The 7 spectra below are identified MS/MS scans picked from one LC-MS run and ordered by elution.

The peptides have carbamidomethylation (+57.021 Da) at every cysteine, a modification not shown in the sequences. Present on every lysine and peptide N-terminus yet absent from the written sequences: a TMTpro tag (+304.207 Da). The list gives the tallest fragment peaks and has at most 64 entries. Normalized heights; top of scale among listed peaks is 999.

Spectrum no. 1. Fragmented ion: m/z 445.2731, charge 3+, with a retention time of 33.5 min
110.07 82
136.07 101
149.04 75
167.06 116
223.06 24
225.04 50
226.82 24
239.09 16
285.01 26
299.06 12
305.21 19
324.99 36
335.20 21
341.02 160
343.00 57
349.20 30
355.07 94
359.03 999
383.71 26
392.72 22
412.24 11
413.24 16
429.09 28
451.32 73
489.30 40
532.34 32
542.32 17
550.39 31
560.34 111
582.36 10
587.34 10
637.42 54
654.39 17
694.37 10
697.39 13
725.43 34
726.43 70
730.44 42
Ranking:
1. PSAHSVK 0.99
Labelled peaks:
110.07	imm(H)
305.21	intact tag
349.20	b4^2+
383.71	b5-H2O^2+
392.72	b5^2+
451.32	y1
489.30	b2
532.34	a3
542.32	b3-H2O
550.39	y2
560.34	b3
637.42	y3
697.39	b4

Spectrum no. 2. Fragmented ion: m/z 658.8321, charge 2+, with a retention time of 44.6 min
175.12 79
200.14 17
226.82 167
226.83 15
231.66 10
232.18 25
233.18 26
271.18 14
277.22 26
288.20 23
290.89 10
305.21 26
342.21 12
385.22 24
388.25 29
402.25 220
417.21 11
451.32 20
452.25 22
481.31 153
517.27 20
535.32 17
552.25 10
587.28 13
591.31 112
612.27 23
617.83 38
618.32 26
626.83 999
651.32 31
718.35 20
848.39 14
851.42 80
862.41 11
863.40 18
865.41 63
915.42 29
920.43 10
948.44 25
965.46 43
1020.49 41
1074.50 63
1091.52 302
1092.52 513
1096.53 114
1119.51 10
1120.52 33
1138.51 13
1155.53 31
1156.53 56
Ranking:
1. M[+15.9949]FNSDNLR 0.90
Labelled peaks:
175.12	y1
271.18	y2-NH3
288.20	y2
305.21	intact tag
385.22	y3-NH3
402.25	y3
452.25	b1
517.27	y4
535.32	b2-CH4SO
587.28	y5-NH3
626.83	prec-CH4SO^2+
718.35	y6
848.39	y7-NH3
851.42	b5-CH4SO
865.41	y7
915.42	b5
965.46	b6-CH4SO

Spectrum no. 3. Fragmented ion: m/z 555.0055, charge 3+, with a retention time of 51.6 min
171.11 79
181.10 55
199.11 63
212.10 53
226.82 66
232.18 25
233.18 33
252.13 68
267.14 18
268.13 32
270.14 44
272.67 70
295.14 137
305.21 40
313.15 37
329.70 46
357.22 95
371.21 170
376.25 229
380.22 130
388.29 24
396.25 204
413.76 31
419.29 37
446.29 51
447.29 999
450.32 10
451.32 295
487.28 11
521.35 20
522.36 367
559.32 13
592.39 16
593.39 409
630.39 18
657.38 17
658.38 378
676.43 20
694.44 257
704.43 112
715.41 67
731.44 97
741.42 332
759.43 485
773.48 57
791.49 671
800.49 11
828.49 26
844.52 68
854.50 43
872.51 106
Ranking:
1. AAPNTIPTAAK 0.99
Labelled peaks:
171.11	internal-PT-CO
181.10	internal-PT-H2O
199.11	internal-PT
212.10	internal-PN
252.13	internal-PTA-H2O
270.14	internal-PTA
295.14	internal-PNT-H2O
305.21	intact tag
313.15	internal-PNT
376.25	b1
396.25	y5^2+
419.29	a2
447.29	b2
451.32	y1
522.36	y2
593.39	y3
630.39	a4
658.38	b4
676.43	y4-H2O
694.44	y4
731.44	a5
741.42	b5-H2O
759.43	b5
773.48	y5-H2O
791.49	y5
844.52	a6
854.50	b6-H2O
872.51	b6

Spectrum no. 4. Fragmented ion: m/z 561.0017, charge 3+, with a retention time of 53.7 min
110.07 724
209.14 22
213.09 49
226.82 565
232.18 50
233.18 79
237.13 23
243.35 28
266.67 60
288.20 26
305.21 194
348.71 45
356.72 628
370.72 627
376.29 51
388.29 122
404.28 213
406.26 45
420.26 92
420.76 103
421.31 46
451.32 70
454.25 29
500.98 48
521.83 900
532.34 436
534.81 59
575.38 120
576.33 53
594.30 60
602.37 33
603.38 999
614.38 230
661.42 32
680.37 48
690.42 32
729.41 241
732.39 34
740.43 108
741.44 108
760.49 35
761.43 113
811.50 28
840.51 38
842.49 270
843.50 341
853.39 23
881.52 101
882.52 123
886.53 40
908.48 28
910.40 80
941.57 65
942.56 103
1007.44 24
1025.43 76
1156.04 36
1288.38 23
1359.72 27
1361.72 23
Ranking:
1. VQAHVIDKY 0.99
Labelled peaks:
110.07	imm(H)
209.14	internal-HV-CO
237.13	internal-HV
305.21	intact tag
370.72	b4^2+
376.29	a1
404.28	b1
420.26	b5^2+
532.34	b2
575.38	a3
603.38	b3
614.38	y2
661.42	internal-IDK
729.41	y3
740.43	b4
760.49	internal-VIDK
842.49	y4
941.57	y5

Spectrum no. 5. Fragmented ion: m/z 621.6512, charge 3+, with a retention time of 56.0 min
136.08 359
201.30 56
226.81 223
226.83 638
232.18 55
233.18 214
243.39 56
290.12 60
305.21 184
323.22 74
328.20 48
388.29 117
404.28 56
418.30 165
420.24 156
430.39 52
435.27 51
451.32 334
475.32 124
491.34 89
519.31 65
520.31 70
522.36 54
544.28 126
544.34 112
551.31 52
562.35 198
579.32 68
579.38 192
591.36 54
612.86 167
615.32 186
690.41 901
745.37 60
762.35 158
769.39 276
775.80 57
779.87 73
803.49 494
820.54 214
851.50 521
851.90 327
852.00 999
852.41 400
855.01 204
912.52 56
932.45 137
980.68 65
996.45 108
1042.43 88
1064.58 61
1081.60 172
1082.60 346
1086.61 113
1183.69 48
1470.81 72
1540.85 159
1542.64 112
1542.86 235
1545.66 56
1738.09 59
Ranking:
1. LGSQIYAM[+15.9949]AGM[+15.9949]QTR 0.90
Labelled peaks:
136.08	imm(Y)
305.21	intact tag
418.30	b1
475.32	b2
544.28	y5-CH4SO
562.35	b3
615.32	y6-CH4SO
690.41	b4
762.35	y7-CH4SO
803.49	b5
996.45	y9-CH4SO

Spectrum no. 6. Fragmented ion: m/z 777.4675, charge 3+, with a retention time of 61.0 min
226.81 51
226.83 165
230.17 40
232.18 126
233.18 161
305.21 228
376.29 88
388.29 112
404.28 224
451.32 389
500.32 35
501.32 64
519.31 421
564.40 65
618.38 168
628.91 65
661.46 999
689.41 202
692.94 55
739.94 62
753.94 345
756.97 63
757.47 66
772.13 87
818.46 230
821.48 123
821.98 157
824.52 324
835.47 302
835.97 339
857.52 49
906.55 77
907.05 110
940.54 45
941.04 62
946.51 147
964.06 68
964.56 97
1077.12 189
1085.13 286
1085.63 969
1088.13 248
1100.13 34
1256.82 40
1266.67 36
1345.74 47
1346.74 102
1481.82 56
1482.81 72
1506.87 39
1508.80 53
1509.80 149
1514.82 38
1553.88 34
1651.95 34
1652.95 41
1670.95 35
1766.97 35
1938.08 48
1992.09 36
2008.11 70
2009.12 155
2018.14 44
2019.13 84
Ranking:
1. VDVAEQQKYPLK 0.99
Labelled peaks:
305.21	intact tag
376.29	a1
404.28	b1
451.32	y1
519.31	b2
564.40	y2
618.38	b3
628.91	y5^2+
661.46	y3
689.41	b4
692.94	y6^2+
753.94	b8^2+
756.97	y7^2+
757.47	y7^2+ 13C
818.46	b5
824.52	y4
835.47	b9^2+
835.97	b9^2+ 13C
906.55	y10^2+
907.05	y10^2+ 13C
940.54	b11^2+
941.04	b11^2+ 13C
946.51	b6
964.06	y11^2+
964.56	y11^2+ 13C
1256.82	y5
1506.87	b8

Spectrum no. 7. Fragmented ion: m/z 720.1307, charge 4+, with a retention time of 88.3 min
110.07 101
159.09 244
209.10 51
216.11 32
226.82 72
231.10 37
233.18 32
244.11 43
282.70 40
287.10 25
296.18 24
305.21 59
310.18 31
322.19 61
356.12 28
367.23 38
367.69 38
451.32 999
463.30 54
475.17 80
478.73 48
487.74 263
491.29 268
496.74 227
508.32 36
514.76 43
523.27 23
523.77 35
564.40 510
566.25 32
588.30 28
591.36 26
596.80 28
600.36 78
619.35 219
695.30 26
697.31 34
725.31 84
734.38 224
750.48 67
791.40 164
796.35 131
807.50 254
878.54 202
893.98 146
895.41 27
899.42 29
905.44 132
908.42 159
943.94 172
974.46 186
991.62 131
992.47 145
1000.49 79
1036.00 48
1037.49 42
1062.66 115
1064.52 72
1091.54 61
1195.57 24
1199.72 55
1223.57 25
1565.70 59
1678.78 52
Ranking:
1. WQDGNSVTEEDIHALAGWLK 0.99
Labelled peaks:
110.07	imm(H)
159.09	imm(W)
209.10	internal-HA
216.11	internal-GW-CO
231.10	internal-TE
244.11	internal-GW
282.70	y2^2+
287.10	internal-DGN
305.21	intact tag
322.19	internal-IHA
367.23	y3-NH3^2+
451.32	y1
463.30	a1
475.17	internal-TEED
491.29	b1
564.40	y2
591.36	a2
600.36	y8^2+
619.35	b2
734.38	b3
750.48	y3
791.40	b4
807.50	y4
878.54	y5
893.98	y13^2+
899.42	b13-H2O^2+
905.44	b5
908.42	b13^2+
943.94	b14^2+
974.46	b6-H2O
991.62	y6
992.47	b6
1000.49	b15^2+
1036.00	b16^2+
1062.66	y7
1064.52	b17^2+
1091.54	b7
1199.72	y8
1565.70	b11
1678.78	b12

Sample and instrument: The protease used was trypsin. Data acquired on Orbitrap Fusion Lumos.